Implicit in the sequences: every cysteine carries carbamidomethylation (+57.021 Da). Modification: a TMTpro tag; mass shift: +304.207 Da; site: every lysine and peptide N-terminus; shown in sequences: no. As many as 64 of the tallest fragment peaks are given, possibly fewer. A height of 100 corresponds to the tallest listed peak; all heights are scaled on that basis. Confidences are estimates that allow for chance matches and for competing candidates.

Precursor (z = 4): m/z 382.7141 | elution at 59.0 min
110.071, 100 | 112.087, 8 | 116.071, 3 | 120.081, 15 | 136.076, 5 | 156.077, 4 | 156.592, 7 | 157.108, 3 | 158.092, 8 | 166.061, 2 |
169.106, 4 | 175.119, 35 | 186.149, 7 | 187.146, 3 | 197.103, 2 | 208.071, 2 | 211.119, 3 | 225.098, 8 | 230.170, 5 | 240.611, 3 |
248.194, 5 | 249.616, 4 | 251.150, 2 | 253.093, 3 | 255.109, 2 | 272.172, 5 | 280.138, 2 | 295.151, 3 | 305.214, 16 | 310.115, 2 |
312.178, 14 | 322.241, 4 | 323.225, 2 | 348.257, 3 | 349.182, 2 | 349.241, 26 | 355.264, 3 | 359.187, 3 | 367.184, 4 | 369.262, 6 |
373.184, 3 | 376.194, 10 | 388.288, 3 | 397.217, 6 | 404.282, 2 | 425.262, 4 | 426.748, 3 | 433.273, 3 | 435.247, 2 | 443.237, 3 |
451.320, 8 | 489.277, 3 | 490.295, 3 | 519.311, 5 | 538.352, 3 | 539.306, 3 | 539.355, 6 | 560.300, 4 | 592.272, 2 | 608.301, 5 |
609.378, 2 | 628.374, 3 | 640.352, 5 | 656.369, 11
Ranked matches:
1) VDHHVFISNR, probability 99%
Modified residues: only the fixed ones
Calculated monoisotopic mass: 1526.8279 Da
Explained intensity: 53%
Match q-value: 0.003
Protein: Zinc finger protein 638 (ZNF638, Q14966)
Position in protein: 1034-1043
Order not shown by the fragments: V5-F6, S8-N9
Identified fragments:
110.071, 100 immonium H | 112.087, 8 immonium R-NH3 | 116.071, 3 ? | 120.081, 15 immonium F | 136.076, 5 ? | 156.077, 4 ? | 156.592, 7 ? | 157.108, 3 y1-H2O | 158.092, 8 y1-NH3 | 166.061, 2 ? |
169.106, 4 ? | 175.119, 35 y1 | 186.149, 7 ? | 187.146, 3 ? | 197.103, 2 ? | 208.071, 2 ? | 211.119, 3 ? | 225.098, 8 internal DH-CO | 230.170, 5 ? | 240.611, 3 ? |
248.194, 5 ? | 249.616, 4 ? | 251.150, 2 ? | 253.093, 3 internal DH | 255.109, 2 ? | 272.172, 5 ? | 280.138, 2 ? | 295.151, 3 ? | 305.214, 16 whole tag | 310.115, 2 ? |
312.178, 14 ? | 322.241, 4 ? | 323.225, 2 ? | 348.257, 3 ? | 349.182, 2 ? | 349.241, 26 ? | 355.264, 3 ? | 359.187, 3 ? | 367.184, 4 ? | 369.262, 6 ? |
373.184, 3 ? | 376.194, 10 y3 | 388.288, 3 ? | 397.217, 6 b4 2+ | 404.282, 2 b1 | 425.262, 4 ? | 426.748, 3 ? | 433.273, 3 ? | 435.247, 2 ? | 443.237, 3 ? |
451.320, 8 ? | 489.277, 3 y4 | 490.295, 3 ? | 519.311, 5 b2 | 538.352, 3 ? | 539.306, 3 ? | 539.355, 6 ? | 560.300, 4 ? | 592.272, 2 ? | 608.301, 5 ? |
609.378, 2 ? | 628.374, 3 a3 | 640.352, 5 ? | 656.369, 11 b3

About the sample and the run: The sample was taken from Homo sapiens. Digestion was done with trypsin. The mass spectrometer used was Orbitrap Exploris 480, with HCD as the fragmentation method.